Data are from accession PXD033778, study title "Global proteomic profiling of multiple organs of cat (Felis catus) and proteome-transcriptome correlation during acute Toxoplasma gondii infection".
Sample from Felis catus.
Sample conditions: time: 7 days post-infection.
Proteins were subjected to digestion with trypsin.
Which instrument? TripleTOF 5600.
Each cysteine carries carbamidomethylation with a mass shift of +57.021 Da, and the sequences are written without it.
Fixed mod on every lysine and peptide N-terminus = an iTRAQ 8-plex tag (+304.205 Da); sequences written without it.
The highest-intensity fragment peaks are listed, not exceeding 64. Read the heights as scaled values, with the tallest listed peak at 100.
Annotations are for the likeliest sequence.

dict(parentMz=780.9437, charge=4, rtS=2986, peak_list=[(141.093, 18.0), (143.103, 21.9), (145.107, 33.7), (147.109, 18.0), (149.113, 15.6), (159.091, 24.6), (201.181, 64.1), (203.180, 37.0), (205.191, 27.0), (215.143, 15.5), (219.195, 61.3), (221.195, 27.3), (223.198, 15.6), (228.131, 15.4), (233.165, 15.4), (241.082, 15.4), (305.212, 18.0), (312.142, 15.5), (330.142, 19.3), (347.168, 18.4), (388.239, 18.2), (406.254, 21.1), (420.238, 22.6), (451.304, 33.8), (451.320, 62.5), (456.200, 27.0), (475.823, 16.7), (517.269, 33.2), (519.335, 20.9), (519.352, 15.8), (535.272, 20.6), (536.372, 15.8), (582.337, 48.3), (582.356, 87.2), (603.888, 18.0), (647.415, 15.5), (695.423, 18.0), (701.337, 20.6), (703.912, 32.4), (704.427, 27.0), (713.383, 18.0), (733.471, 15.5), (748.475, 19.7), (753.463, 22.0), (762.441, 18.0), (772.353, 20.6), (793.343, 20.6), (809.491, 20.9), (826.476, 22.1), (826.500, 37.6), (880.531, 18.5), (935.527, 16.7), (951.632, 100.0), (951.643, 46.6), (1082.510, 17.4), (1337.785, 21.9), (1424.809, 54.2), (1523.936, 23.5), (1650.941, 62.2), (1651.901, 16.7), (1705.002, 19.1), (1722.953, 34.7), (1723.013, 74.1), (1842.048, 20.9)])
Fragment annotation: 451.320 [y1], 582.356 [y2], 809.491 [y4], 880.531 [y5], 406.254 [b1], 519.352 [b2], 951.643 [b3], 603.888 [b6 2+], 1337.785 [b7], 1523.936 [b9], 826.476 [b10 2+], 1723.013 [b11], 935.527 [b12 2+], 703.912 [b8-H2O 2+], 753.463 [b9-H2O 2+], 1705.002 [b11-H2O], 305.212 [tag ion]
Possible peptides:
* TLKPGTMSVQAFLEEANLMK [99%]
Calculated monoisotopic mass: 3119.7491 Da; Mass error: -1.1 ppm; Intensity explained: 30%; Bond coverage: 13 of 19; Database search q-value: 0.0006; From protein: Tyrosine-protein kinase (LYN, A0ABI7XVN4); Residues: 315-334; Taxon: Felis catus; Observed mass: 3119.746 Da